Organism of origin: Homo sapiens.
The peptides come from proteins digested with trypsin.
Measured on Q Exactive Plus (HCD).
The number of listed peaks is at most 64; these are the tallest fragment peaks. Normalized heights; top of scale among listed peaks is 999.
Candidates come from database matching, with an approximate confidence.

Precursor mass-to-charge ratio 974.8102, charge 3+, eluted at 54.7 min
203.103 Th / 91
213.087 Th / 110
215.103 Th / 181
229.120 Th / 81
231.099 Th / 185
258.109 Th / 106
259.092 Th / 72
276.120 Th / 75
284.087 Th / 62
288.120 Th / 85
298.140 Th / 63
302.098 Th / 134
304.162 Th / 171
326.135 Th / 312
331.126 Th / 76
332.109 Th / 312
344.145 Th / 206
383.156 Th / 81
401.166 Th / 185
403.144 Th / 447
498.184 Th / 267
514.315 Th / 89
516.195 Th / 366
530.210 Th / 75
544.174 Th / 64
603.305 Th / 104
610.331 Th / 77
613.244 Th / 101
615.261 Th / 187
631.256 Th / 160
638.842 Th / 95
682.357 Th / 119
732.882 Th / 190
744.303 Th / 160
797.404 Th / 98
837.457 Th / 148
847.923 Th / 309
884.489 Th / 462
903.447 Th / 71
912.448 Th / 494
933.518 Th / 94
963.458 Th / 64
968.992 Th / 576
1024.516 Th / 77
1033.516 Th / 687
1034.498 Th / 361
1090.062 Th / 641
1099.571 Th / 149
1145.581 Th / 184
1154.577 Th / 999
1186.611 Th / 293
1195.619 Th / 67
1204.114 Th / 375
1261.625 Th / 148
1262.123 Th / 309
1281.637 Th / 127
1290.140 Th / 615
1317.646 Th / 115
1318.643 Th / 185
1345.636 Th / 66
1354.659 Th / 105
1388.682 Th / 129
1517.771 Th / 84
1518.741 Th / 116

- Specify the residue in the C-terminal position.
  Arginine [R].

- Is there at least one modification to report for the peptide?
  Yes. The peptide carries the following: acetylation on the N-terminus and a diglycine remnant of ubiquitin on K23.

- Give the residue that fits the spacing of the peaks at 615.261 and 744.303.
  The residue mass of glutamate (E) is 129.043, which matches the gap of 129.042.

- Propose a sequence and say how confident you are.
  1. (ac)-ATEGDVELELETETSGPERPPEK(gg)PR [99%]

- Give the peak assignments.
  514.315: y3+
837.457: y6+
610.331: y9++
638.842: y10++
682.357: y11++
732.882: y12++
797.404: y13++
847.923: y14++
912.448: y15++
968.992: y16++
1033.516: y17++
1090.062: y18++
1154.577: y19++
1204.114: y20++
1261.625: y21++
1290.140: y22++
1354.659: y23++
215.103: b2+
344.145: b3+
401.166: b4+
516.195: b5+
615.261: b6+
744.303: b7+
903.447: y15-H2O++
1024.516: y17-H2O++
1145.581: y19-H2O++
1281.637: y22-NH3++
1345.636: y23-H2O++
326.135: b3-H2O+
383.156: b4-H2O+
498.184: b5-H2O+
203.103: int(TE-CO)
213.087: int(TE-H2O)
229.120: int(VE)
231.099: int(TE)
284.087: int(EGD-H2O)
288.120: int(TEG)
302.098: int(EGD)
403.144: int(TEGD)
1262.123: y21++ M+1
Likely interfering peptide: TDDVEAMSSQPALALDER/2 at m/z 974.46, with y2+ 304.162, b3+ 332.109, b6+ 631.256, y8+ 884.489, y10+ 1099.571, y11+ 1186.611, y12+ 1317.646, y13+ 1388.682